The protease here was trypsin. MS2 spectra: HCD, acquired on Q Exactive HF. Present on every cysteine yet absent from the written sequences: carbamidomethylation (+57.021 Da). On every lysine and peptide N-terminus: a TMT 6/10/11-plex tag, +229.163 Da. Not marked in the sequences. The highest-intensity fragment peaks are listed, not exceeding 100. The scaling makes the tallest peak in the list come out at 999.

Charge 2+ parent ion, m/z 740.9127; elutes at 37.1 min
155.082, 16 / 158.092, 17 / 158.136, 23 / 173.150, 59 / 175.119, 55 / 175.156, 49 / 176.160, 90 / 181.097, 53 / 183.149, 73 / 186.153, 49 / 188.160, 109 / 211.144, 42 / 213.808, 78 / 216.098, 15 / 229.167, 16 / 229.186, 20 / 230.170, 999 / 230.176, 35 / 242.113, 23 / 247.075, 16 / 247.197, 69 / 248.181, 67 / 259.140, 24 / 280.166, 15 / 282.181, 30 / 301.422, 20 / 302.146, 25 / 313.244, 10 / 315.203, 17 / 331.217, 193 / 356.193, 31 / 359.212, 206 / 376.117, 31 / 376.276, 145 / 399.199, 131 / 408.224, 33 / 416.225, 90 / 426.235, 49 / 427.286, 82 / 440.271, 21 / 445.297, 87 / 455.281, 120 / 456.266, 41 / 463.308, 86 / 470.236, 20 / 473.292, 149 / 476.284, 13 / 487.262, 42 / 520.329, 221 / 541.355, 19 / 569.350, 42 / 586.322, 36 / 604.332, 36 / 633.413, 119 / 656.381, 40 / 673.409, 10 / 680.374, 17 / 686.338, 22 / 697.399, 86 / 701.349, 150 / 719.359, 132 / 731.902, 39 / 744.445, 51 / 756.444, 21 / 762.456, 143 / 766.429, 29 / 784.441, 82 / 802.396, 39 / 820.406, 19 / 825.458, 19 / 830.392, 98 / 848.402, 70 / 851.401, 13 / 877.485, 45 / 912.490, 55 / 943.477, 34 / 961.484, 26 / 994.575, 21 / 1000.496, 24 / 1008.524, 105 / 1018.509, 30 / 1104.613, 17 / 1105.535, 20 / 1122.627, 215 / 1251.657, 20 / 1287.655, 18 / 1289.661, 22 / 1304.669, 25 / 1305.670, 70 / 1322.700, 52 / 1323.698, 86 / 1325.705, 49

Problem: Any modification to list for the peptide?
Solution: No modification to report.

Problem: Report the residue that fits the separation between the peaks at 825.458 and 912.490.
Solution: A gap of 87.032 fits serine (S), residue mass 87.032.

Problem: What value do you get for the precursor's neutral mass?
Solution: 1479.811 Da. Working: subtract the proton mass 1.00728 from the m/z, then multiply by 2.

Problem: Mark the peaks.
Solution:
- 158.092: y1-NH3
- 175.119: y1
- 230.170: cleaved tag
- 242.113: internal-PGS
- 282.181: internal-PLA
- 302.146: y3-NH3
- 331.217: a1
- 359.212: b1
- 399.199: y4-NH3
- 416.225: y4
- 426.235: internal-PLSQ
- 456.266: b2
- 470.236: y5-NH3
- 487.262: y5
- 541.355: a3
- 569.350: b3
- 656.381: b4
- 680.374: y7-NH3
- 697.399: y7
- 756.444: a5
- 766.429: b5-H2O
- 784.441: b5
- 825.458: y8
- 912.490: y9
- 994.575: b7
- 1104.613: y11-H2O
- 1122.627: y11

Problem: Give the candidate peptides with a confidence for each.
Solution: EPLSQPLAPGSR (confidence 90%)

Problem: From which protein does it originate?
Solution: Voltage-dependent N-type calcium channel subunit alpha-1B (Cacna1b, O55017), residues 2230 to 2241.

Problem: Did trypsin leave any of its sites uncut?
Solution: Missed cleavages: none.

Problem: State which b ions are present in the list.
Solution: b1, b2, b3, b4, b5 and b7.